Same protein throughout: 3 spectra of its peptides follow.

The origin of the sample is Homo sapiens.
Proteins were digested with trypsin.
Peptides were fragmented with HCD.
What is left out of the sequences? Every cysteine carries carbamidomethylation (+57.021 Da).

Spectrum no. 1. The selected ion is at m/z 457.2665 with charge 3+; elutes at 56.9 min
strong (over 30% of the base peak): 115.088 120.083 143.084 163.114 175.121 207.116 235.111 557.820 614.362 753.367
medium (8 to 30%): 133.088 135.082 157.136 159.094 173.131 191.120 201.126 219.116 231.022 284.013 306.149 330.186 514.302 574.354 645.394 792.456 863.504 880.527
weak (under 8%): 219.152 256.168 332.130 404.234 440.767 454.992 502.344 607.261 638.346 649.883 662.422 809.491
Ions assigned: a2 = 115.088; imm. F = 120.083; b2 = 143.084; LS-CO internal = 173.131; y1 = 175.121; FA-CO internal = 191.120; LS internal = 201.126; SF-CO internal = 207.116; FA internal = 219.116; SF internal = 235.111; b3 = 256.168; SFA internal = 306.149; y7++ = 440.767; y8++ = 514.302; y9++ = 557.820; y4-NH3 = 574.354; y10++ = 614.362; y5-NH3 = 645.394; y11++ = 649.883; y5 = 662.422; y6-NH3 = 792.456; y6 = 809.491; y7-NH3 = 863.504; y7 = 880.527
Candidate peptides:
- AALSFAFAFLRR (prob. 0.99)

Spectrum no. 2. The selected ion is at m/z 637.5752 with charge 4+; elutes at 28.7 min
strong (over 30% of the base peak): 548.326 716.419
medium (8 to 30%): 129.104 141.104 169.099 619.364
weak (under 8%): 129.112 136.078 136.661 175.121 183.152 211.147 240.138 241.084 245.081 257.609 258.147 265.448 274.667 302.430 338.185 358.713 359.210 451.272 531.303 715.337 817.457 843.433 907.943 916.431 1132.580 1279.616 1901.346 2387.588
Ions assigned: imm. Y = 136.078; PA-CO internal = 141.104; PA internal = 169.099; y1 = 175.121; PI-CO internal = 183.152; PI internal = 211.147; b2-H2O = 240.138; ED internal = 245.081; b2 = 258.147; y4++ = 274.667; y2 = 338.185; y6++ = 358.713; y3 = 451.272; y4-NH3 = 531.303; y4 = 548.326; y5 = 619.364; b6 = 715.337; y6 = 716.419; y7 = 817.457; b7 = 843.433; b15++ = 916.431
Candidate peptides:
- KEDLNDKEKKDEEETPAPIYR (prob. 0.99)

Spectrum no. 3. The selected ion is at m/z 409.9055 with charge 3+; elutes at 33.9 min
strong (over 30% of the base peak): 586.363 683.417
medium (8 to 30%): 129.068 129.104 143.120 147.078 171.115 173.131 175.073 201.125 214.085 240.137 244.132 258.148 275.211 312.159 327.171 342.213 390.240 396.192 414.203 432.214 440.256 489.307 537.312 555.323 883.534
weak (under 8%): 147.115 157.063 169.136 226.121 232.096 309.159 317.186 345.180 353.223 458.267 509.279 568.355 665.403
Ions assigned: y1-H2O = 129.104; GI-CO internal = 143.120; a2 = 147.078; y1 = 147.115; b2-H2O = 157.063; GI internal = 171.115; IS-CO internal = 173.131; b2 = 175.073; IS internal = 201.125; b3-H2O = 214.085; b3 = 232.096; SGI-H2O internal = 240.137; DK internal = 244.132; SGI internal = 258.148; y2 = 275.211; PVD internal = 312.159; a4 = 317.186; b4-H2O = 327.171; y6++ = 342.213; b4 = 345.180; y3 = 390.240; b5-H2O = 414.203; b5 = 432.214; PVDK internal = 440.256; y4 = 489.307; PPVDK internal = 537.312; y5-H2O = 568.355; y5 = 586.363; y6-H2O = 665.403; y6 = 683.417; y8 = 883.534
Candidate peptides:
- SSGISLPPVDKK (prob. 0.99)

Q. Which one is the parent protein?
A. E3 ubiquitin-protein ligase HERC2 (HERC2, O95714).